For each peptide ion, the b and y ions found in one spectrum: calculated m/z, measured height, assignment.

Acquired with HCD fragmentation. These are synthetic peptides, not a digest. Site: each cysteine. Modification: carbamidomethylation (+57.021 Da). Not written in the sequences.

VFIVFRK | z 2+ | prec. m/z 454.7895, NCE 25
662.435 <100> (y5)
247.144 <53> (b2)
549.351 <52> (y4)
405.255 <34> (y6 2+)
331.721 <23> (y5 2+)
450.282 <19> (y3)
809.503 <18> (y6)
360.228 <9> (b3)
147.113 <2> (y1)
303.214 <2> (y2)
762.466 <2> (b6)
459.297 <1> (b4)

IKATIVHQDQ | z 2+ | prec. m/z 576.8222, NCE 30
911.458 <100> (y8)
520.280 <48> (y9 2+)
147.076 <40> (y1)
527.221 <40> (y4)
840.421 <27> (y7)
242.186 <25> (b2)
626.289 <22> (y5)
739.373 <15> (y6)
262.103 <12> (y2)
313.223 <10> (b3)
390.162 <10> (y3)
763.482 <8> (b7)
446.274 <5> (b8 2+)
626.424 <5> (b6)
1039.553 <5> (y9)
503.788 <4> (b9 2+)

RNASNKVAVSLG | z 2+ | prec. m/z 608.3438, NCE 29
470.770 <100> (b9 2+)
421.236 <74> (b8 2+)
570.828 <71> (b11 2+)
770.427 <56> (b7)
514.286 <55> (b10 2+)
841.464 <45> (b8)
940.532 <42> (b9)
385.717 <38> (b7 2+)
671.358 <35> (b6)
276.155 <27> (y3)
543.263 <26> (b5)
429.220 <25> (b4)
189.123 <17> (y2)
446.261 <13> (y5)
375.224 <10> (y4)
1027.564 <9> (b10)
336.183 <7> (b6 2+)
342.188 <6> (b3)
271.151 <5> (b2)

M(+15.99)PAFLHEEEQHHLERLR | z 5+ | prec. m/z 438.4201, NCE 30
412.248 <100> (y6 2+)
538.269 <61> (y12 3+)
738.371 <52> (y11 2+)
275.168 <49> (y6 3+)
343.719 <41> (y5 2+)
480.778 <39> (y7 2+)
673.850 <26> (y10 2+)
576.285 <21> (b5)
609.329 <21> (y9 2+)
175.119 <20> (y1)
544.807 <17> (y8 2+)
648.666 <17> (y15 3+)
806.901 <17> (y12 2+)
320.854 <16> (y7 3+)
575.964 <13> (y13 3+)
492.583 <11> (y11 3+)
222.656 <8> (y3 2+)
287.177 <5> (y4 2+)
624.987 <5> (y14 3+)
449.569 <4> (y10 3+)
245.095 <3> (b2)
686.431 <3> (y5)